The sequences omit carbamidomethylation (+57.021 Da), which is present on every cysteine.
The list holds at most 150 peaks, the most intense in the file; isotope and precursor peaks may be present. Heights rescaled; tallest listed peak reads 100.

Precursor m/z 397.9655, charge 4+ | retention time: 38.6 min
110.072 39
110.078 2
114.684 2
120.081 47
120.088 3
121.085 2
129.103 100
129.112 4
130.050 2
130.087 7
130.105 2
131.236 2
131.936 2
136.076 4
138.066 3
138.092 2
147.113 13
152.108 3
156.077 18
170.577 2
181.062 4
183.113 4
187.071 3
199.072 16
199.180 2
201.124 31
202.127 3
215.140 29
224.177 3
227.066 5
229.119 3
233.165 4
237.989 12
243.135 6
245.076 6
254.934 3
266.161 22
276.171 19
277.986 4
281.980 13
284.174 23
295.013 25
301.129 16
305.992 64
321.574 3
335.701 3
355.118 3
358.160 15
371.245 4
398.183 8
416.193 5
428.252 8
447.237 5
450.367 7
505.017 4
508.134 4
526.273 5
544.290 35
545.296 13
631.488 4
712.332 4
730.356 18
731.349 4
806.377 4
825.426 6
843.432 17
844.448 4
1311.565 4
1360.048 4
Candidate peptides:
1) LEDLFKLGEPYHK (0.99)
Modified residues: none; Elemental formula: C75H113N17O21; Theoretical neutral mass: 1587.8297 Da; Precursor error: +2.0 ppm; Explained intensity: 55%; Taxon: Homo sapiens; Measured neutral mass: 1587.833 Da; Order not fixed by the main ion series: L1-E2, L4-K6, G8-E9
What each peak is:
147.113: y1
284.174: y2
447.237: y3
544.290: y4
730.356: y6
843.432: y7
243.135: b2
358.160: b3
129.103: y1-H2O
130.087: y1-NH3
266.161: y2-H2O
712.332: y6-H2O
825.426: y7-H2O
215.140: a2
398.183: PYH internal
428.252: KLGE internal
110.072: immonium H
120.081: immonium F
136.076: immonium Y
121.085: immonium F isotope
545.296: y4 isotope

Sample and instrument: Sample species: Homo sapiens. Cleaved with trypsin. The technique used to fragment the peptides was HCD.